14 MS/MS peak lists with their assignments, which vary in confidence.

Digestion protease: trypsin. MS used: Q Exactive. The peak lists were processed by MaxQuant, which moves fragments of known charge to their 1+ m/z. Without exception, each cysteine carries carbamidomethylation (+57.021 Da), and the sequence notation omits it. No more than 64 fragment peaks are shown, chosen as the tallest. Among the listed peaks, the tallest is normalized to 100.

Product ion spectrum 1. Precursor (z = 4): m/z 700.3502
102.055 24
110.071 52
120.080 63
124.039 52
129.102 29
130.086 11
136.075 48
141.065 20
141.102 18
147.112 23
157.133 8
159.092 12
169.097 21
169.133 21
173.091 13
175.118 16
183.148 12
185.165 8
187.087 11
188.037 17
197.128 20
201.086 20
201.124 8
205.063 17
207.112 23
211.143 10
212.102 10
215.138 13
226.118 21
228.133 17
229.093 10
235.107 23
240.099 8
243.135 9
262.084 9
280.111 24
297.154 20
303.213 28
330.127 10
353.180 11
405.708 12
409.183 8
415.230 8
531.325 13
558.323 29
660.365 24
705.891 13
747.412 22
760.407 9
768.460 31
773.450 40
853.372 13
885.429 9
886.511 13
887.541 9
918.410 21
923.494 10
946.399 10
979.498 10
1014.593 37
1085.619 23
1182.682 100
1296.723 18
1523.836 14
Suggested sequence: GM[Oxidation]GYIHDGVAEELNNPAGAILEIDRK (confidence 99%)
Calculated monoisotopic mass: 2797.3705 Da | Share of listed intensity explained: 51% | Precursor neutral mass: 2797.372 Da
Peak labels: immonium E at 102.055, immonium H at 110.071, y1-H2O at 129.102, y1-NH3 at 130.086, immonium Y at 136.075, b2-CH4SO at 141.065, y1 at 147.112, b2 at 205.063, PAG internal at 226.118, GVA internal at 228.133, b3 at 262.084, PAGA internal at 297.154, y2 at 303.213, AEE internal at 330.127, HDGV internal at 409.183, y4 at 531.325, y5 at 660.365, y13++ at 705.891, y6 at 773.450, a9 at 918.410, b9 at 946.399, y9 at 1014.593, y10 at 1085.619, y11 at 1182.682, y12 at 1296.723, y14 at 1523.836

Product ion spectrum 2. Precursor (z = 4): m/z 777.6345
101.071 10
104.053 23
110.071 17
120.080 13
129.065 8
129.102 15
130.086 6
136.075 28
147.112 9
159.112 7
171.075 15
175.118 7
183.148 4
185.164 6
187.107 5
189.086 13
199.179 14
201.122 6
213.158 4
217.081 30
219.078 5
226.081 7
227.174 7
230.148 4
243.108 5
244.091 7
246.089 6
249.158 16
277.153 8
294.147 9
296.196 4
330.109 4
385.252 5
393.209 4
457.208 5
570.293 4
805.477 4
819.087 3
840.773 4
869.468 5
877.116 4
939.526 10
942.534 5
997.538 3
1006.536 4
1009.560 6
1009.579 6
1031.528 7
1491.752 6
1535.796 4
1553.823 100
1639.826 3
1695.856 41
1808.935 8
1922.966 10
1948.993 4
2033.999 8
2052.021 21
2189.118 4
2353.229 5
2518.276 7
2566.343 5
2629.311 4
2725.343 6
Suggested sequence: TDMNQTDIEQTIRDQIAQHSVLLYM[Oxidation]K (confidence 90%)
Calculated monoisotopic mass: 3106.5063 Da | Share of listed intensity explained: 34% | Precursor neutral mass: 3106.509 Da
Peak labels: immonium Q at 101.071, immonium M at 104.053, immonium H at 110.071, y1-H2O at 129.102, y1-NH3 at 130.086, immonium Y at 136.075, y1 at 147.112, a2 at 189.086, b2 at 217.081, y2-CH4SO at 230.148, y2 at 294.147, b3-H2O at 330.109, y3-CH4SO at 393.209, y3 at 457.208, y4 at 570.293, y7-CH4SO at 805.477, y7 at 869.468, y8-CH4SO at 942.534, y8 at 1006.536, y18 at 2189.118, y20-CH4SO at 2353.229, y21 at 2518.276, y22-NH3 at 2629.311

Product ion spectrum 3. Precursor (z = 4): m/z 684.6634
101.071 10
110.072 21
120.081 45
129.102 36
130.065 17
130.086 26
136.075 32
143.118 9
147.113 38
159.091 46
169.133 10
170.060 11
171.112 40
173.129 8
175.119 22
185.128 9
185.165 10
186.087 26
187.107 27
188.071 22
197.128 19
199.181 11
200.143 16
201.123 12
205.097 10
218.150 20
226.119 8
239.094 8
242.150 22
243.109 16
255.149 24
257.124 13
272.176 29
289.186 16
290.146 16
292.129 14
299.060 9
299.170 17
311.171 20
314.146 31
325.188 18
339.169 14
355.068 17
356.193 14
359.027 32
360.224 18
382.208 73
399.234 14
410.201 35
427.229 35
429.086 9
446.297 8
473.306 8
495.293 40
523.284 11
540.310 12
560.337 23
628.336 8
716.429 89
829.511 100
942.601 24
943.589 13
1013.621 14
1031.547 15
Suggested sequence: AGVPIIYVKQIAKQLLLALDYLHR (confidence 60%)
Precursor neutral mass: 2734.624 Da
Peak labels: a2 at 101.071, immonium H at 110.072, immonium Y at 136.075, y1 at 175.119, a3 at 200.143, b4 at 325.188

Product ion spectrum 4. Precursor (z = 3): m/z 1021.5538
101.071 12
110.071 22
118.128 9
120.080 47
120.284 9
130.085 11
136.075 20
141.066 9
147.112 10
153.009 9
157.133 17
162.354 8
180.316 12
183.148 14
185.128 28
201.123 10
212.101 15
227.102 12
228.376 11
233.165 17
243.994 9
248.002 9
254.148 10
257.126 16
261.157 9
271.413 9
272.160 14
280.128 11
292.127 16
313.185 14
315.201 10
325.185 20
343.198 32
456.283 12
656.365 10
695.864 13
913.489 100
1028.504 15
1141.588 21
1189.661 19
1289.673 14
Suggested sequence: IASAIQQLHQVGTQVSLFIDPELAQIDK (confidence 90%)
Calculated monoisotopic mass: 3061.6448 Da | Share of listed intensity explained: 65% | Precursor neutral mass: 3061.640 Da
Peak labels: immonium Q at 101.071, immonium H at 110.071, immonium F at 120.080, y1-NH3 at 130.085, y1 at 147.112, a2 at 157.133, b2 at 185.128, SL internal at 201.123, PE internal at 227.102, LF-CO internal at 233.165, b3-H2O at 254.148, LF internal at 261.157, b3 at 272.160, AIQ internal at 313.185, a4 at 315.201, b4-H2O at 325.185, b4 at 343.198, b5 at 456.283, y8 at 913.489, y10 at 1141.588, b11 at 1189.661

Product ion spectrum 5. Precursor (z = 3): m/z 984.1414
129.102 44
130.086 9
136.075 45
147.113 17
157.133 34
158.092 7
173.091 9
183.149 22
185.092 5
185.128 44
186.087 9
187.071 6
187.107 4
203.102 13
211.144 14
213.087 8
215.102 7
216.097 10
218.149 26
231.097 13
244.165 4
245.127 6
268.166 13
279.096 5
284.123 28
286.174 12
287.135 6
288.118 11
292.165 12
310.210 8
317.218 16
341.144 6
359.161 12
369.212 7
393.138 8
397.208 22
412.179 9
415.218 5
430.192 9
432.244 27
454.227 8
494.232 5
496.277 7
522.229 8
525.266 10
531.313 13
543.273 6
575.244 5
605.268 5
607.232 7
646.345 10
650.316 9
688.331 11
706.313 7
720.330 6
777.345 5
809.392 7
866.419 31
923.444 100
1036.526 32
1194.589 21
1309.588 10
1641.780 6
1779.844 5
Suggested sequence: IATEGAYKPFNYTNADGTLGGYDVDVAK (confidence 99%)
Calculated monoisotopic mass: 2949.4032 Da | Share of listed intensity explained: 78% | Precursor neutral mass: 2949.402 Da
Peak labels: y1-H2O at 129.102, y1-NH3 at 130.086, immonium Y at 136.075, y1 at 147.113, a2 at 157.133, NA-CO internal at 158.092, AT internal at 173.091, b2 at 185.128, NA internal at 186.087, EG internal at 187.071, DV-CO internal at 187.107, TE-CO internal at 203.102, TE-H2O internal at 213.087, DV internal at 215.102, TN internal at 216.097, y2 at 218.149, TE internal at 231.097, PF internal at 245.127, b3-H2O at 268.166, YD internal at 279.096, b3 at 286.174, TNA internal at 287.135, TEG internal at 288.118, YK internal at 292.165, y3 at 317.218, GGYD internal at 393.138, b4-H2O at 397.208, b4 at 415.218, y4 at 432.244, b5-H2O at 454.227, PFNY internal at 522.229, b6-H2O at 525.266, y5 at 531.313, b6 at 543.273, y6 at 646.345, b7-H2O at 688.331, y7 at 809.392, y8 at 866.419, y9 at 923.444, y10 at 1036.526, y12 at 1194.589, b15 at 1641.780

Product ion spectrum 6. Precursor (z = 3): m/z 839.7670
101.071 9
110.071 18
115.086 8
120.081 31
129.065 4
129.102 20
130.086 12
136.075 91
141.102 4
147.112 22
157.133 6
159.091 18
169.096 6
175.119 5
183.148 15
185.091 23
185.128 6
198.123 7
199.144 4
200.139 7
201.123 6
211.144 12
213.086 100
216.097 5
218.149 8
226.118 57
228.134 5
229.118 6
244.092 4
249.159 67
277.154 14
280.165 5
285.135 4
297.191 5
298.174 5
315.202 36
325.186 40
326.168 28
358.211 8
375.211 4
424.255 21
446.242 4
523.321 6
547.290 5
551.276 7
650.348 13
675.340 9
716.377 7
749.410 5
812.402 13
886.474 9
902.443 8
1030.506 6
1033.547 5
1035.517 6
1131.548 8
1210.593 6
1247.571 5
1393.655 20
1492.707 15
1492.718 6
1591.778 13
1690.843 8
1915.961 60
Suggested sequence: IYPDLPQVVVFDTAFHQTMPAK (confidence 99%)
Calculated monoisotopic mass: 2516.2774 Da | Share of listed intensity explained: 86% | Precursor neutral mass: 2516.279 Da
Peak labels: immonium Q at 101.071, immonium H at 110.071, immonium F at 120.081, y1-H2O at 129.102, y1-NH3 at 130.086, immonium Y at 136.075, PA-CO internal at 141.102, y1 at 147.112, PA internal at 169.096, LP-CO internal at 183.148, PD-CO internal at 185.091, PQ-CO internal at 198.123, VV internal at 199.144, y2-H2O at 200.139, y2-NH3 at 201.123, LP internal at 211.144, PD internal at 213.086, y2 at 218.149, PQ internal at 226.118, QV internal at 228.134, DL internal at 229.118, a2 at 249.159, b2 at 277.154, FH internal at 285.135, y3-H2O at 297.191, y3-NH3 at 298.174, y3 at 315.202, PQV internal at 325.186, PDL internal at 326.168, PQVV internal at 424.255, y4 at 446.242, PQVVV internal at 523.321, y5 at 547.290, PDLPQ internal at 551.276, PDLPQV internal at 650.348, y6 at 675.340, y7 at 812.402, y9 at 1030.506, y10 at 1131.548, y12 at 1393.655, y13 at 1492.718, y14 at 1591.778, y15 at 1690.843, y17 at 1915.961

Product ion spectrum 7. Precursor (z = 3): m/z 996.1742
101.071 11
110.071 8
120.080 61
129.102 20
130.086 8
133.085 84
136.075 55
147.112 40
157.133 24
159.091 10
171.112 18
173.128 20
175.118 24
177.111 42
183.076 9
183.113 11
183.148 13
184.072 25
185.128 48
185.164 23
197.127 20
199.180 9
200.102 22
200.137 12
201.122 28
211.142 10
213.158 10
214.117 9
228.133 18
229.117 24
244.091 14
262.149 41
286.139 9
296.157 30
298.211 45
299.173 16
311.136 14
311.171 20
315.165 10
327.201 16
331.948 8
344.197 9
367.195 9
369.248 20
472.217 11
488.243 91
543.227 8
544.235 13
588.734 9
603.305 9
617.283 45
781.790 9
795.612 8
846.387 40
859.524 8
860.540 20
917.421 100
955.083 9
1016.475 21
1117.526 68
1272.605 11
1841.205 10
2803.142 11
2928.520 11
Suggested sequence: AILAAGNVQYVAQVEDNITVATQEPESR (confidence 90%)
Calculated monoisotopic mass: 2985.5043 Da | Share of listed intensity explained: 38% | Precursor neutral mass: 2985.501 Da
Peak labels: immonium Q at 101.071, immonium Y at 136.075, a2 at 157.133, y1 at 175.118, b2 at 185.128, AAG internal at 200.102, y2 at 262.149, b3 at 298.211, b4 at 369.248, y4 at 488.243, y5 at 617.283, y7 at 846.387, y8 at 917.421

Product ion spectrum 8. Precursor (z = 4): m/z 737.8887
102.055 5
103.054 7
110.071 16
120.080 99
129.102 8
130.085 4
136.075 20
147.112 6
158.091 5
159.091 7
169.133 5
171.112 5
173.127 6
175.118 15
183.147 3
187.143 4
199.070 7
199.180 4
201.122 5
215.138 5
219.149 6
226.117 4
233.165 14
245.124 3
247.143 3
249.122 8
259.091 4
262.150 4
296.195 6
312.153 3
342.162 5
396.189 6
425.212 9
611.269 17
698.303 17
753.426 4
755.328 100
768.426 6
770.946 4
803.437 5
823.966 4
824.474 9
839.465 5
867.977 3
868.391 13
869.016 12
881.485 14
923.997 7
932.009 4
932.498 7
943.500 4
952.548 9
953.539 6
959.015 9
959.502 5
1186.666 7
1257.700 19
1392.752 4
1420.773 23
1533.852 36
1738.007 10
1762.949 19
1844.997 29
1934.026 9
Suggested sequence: VTIFIHQLPHAYLLDTAFIGSGEYSR (confidence 99%)
Calculated monoisotopic mass: 2947.5232 Da | Share of listed intensity explained: 69% | Precursor neutral mass: 2947.526 Da
Peak labels: immonium E at 102.055, immonium H at 110.071, immonium F at 120.080, immonium Y at 136.075, y1-NH3 at 158.091, IG internal at 171.112, a2 at 173.127, y1 at 175.118, TI-CO internal at 187.143, b2 at 201.122, TI internal at 215.138, y2-NH3 at 245.124, y2 at 262.150, b3-H2O at 296.195, y3 at 425.212, y5 at 611.269, y6 at 698.303, y7 at 755.328, b14++ at 823.966, b7 at 839.465, b15++ at 881.485, b16++ at 932.009, b8 at 952.548, b17-NH3++ at 959.015, b10 at 1186.666, b11 at 1257.700, b12 at 1420.773, b13 at 1533.852, b16-H2O at 1844.997, b17 at 1934.026

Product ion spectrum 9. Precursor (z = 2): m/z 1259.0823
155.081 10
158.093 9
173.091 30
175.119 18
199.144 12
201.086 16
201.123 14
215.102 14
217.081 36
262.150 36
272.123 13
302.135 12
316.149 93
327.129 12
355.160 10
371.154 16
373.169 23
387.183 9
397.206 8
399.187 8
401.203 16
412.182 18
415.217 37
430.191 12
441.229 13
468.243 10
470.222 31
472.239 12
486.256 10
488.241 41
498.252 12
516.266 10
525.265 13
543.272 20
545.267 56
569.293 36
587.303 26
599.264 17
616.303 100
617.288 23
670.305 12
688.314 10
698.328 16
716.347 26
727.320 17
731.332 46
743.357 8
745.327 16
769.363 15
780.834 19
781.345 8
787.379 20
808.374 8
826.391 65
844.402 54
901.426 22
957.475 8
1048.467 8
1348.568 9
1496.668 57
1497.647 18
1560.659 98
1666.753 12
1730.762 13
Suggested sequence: DTAISM[Oxidation]NNPFLGQNFNFSGRDR (confidence 60%)
Precursor neutral mass: 2516.150 Da
Peak labels: y1-NH3 at 158.093, y1 at 175.119, b2 at 217.081, b4 at 401.203, b5-H2O at 470.222, b15 at 1666.753

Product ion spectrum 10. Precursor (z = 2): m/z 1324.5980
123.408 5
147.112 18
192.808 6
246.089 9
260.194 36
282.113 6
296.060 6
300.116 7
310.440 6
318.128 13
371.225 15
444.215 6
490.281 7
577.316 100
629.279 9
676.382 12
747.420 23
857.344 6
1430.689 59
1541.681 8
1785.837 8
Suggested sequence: MNSADNNQNTQPQNQTDAVSTELK (confidence 90%)
Calculated monoisotopic mass: 2647.1780 Da | Share of listed intensity explained: 82% | Precursor neutral mass: 2647.181 Da
Peak labels: y1 at 147.112, b2 at 246.089, y2 at 260.194, STE-H2O internal at 300.116, STE internal at 318.128, y3-H2O at 371.225, y4 at 490.281, y5 at 577.316, y6 at 676.382, y7 at 747.420, y13 at 1430.689

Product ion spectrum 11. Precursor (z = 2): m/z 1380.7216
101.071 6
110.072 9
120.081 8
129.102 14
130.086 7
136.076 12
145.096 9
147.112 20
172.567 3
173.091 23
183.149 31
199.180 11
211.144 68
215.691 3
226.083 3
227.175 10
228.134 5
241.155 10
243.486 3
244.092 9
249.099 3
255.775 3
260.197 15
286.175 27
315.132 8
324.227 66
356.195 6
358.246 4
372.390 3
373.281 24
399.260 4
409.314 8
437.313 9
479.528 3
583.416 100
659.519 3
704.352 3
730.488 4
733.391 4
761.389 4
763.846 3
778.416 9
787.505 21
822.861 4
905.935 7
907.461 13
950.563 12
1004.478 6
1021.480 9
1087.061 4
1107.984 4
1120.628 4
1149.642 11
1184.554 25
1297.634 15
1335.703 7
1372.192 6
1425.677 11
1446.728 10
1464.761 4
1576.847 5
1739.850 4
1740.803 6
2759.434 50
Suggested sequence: TAILNQHENYLQADQAYGFPLLIK (confidence 99%)
Calculated monoisotopic mass: 2759.4283 Da | Share of listed intensity explained: 77% | Precursor neutral mass: 2759.429 Da
Peak labels: immonium Q at 101.071, immonium H at 110.072, immonium F at 120.081, y1-H2O at 129.102, y1-NH3 at 130.086, immonium Y at 136.076, a2 at 145.096, y1 at 147.112, b2 at 173.091, PL-CO internal at 183.149, IL-CO internal at 199.180, PL internal at 211.144, EN-H2O internal at 226.083, IL internal at 227.175, LN internal at 228.134, EN internal at 244.092, y2 at 260.197, b3 at 286.175, QAD internal at 315.132, PLL internal at 324.227, y3 at 373.281, b4 at 399.260, PLLI internal at 437.313, y5 at 583.416, b12-H2O++ at 704.352, y6 at 730.488, b7-NH3 at 761.389, b7 at 778.416, y7 at 787.505, b16++ at 905.935, b8 at 907.461, y8 at 950.563, b9-NH3 at 1004.478, b10 at 1184.554, b11 at 1297.634, precursor-NH3++ at 1372.192, y14 at 1576.847, b15 at 1739.850

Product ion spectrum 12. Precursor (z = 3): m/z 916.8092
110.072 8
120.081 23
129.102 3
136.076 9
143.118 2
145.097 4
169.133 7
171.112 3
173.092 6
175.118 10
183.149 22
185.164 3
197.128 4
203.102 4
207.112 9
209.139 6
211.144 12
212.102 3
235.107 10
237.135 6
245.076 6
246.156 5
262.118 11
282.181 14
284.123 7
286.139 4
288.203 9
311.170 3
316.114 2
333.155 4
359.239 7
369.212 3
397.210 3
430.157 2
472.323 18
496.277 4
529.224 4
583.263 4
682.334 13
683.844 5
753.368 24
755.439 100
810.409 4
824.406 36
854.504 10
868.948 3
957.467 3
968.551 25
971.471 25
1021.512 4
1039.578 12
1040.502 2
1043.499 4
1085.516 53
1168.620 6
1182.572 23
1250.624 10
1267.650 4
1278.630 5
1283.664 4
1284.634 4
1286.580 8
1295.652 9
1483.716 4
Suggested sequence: HVAM[Oxidation]QVAAFNPIAVDEANVPADILAR (confidence 99%)
Calculated monoisotopic mass: 2747.4065 Da | Share of listed intensity explained: 84% | Precursor neutral mass: 2747.406 Da
Peak labels: immonium H at 110.072, immonium F at 120.081, VA-CO internal at 143.118, VP-CO internal at 169.133, VA internal at 171.112, y1 at 175.118, PI-CO internal at 183.149, VP internal at 197.128, a2 at 209.139, PI internal at 211.144, NP internal at 212.102, b2 at 237.135, DE internal at 245.076, y2 at 246.156, FN internal at 262.118, PIA internal at 282.181, PAD internal at 284.123, AVD internal at 286.139, NVP internal at 311.170, DEA internal at 316.114, b6-NH3++ at 333.155, y3 at 359.239, y7-H2O++ at 369.212, PADI internal at 397.210, DEAN internal at 430.157, y4 at 472.323, PIAVD internal at 496.277, b5 at 583.263, b6 at 682.334, b13++ at 683.844, b7 at 753.368, y7 at 755.439, b8 at 824.406, y8 at 854.504, y9 at 968.551, b9 at 971.471, b10-CH4SO at 1021.512, y10 at 1039.578, b10 at 1085.516, y11 at 1168.620, b11 at 1182.572, a12 at 1267.650, b12-NH3 at 1278.630, y12 at 1283.664, b12 at 1295.652

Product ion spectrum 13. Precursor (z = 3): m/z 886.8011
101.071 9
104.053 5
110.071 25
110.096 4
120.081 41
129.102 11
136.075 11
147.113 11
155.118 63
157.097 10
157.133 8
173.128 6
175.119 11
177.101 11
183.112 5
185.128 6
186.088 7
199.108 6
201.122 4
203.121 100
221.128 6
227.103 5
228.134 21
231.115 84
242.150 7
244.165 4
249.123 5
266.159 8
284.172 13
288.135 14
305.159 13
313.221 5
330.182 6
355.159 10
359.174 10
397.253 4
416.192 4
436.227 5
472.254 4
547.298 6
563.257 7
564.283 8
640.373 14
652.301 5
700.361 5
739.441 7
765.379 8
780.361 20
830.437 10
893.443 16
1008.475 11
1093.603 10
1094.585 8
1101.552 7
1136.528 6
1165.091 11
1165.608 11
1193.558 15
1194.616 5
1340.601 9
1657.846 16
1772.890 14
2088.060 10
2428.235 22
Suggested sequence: VMVGAIDVATHQIETPEQVAATLHK (confidence 90%)
Calculated monoisotopic mass: 2657.3847 Da | Share of listed intensity explained: 56% | Precursor neutral mass: 2657.381 Da
Peak labels: immonium Q at 101.071, immonium M at 104.053, immonium H at 110.071, y1-H2O at 129.102, y1 at 147.113, VG internal at 157.097, AI-CO internal at 157.133, AI internal at 185.128, TP internal at 199.108, a2 at 203.121, PE internal at 227.103, QV internal at 228.134, b2 at 231.115, QI internal at 242.150, y2-H2O at 266.159, y2 at 284.172, MVG internal at 288.135, b3 at 330.182, PEQ internal at 355.159, MVGA internal at 359.174, y3 at 397.253, y10++ at 547.298, y6 at 640.373, y7 at 739.441, y16-NH3++ at 893.443, y10 at 1093.603, y22++ at 1165.091, y11 at 1194.616, y19 at 2088.060, y23 at 2428.235

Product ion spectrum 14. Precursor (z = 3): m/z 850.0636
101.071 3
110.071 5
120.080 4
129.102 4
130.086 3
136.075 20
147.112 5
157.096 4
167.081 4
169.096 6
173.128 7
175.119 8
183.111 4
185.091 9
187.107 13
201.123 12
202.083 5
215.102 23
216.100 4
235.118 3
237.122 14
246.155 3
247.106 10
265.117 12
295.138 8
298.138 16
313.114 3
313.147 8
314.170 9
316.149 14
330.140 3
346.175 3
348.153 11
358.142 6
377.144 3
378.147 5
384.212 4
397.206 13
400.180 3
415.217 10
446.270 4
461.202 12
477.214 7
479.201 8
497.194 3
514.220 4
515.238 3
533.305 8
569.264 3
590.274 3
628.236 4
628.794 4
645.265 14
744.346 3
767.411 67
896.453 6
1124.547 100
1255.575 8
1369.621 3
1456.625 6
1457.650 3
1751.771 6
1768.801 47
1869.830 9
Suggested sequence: VDVTYTTPSQSNMPMEPHSSLAR (confidence 99%)
Calculated monoisotopic mass: 2547.1734 Da | Share of listed intensity explained: 81% | Precursor neutral mass: 2547.169 Da
Peak labels: immonium Q at 101.071, immonium H at 110.071, immonium Y at 136.075, PS-CO internal at 157.096, PS-H2O internal at 167.081, VT-CO internal at 173.128, y1 at 175.119, VT-H2O internal at 183.111, PS internal at 185.091, a2 at 187.107, VT internal at 201.123, SN internal at 202.083, b2 at 215.102, PH internal at 235.118, TY-CO internal at 237.122, y2 at 246.155, TY-H2O internal at 247.106, TY internal at 265.117, PSQ-H2O internal at 295.138, DVT-H2O internal at 298.138, PSQ internal at 313.147, b3 at 314.170, DVT internal at 316.149, QSN internal at 330.140, PME internal at 358.142, y7++ at 384.212, b4-H2O at 397.206, PSQS internal at 400.180, b4 at 415.217, y4 at 446.270, PSQSN internal at 514.220, y5 at 533.305, PSQSNM internal at 645.265, y7 at 767.411, y8 at 896.453, y10 at 1124.547, y11 at 1255.575, y12 at 1369.621, y16-NH3 at 1751.771, y16 at 1768.801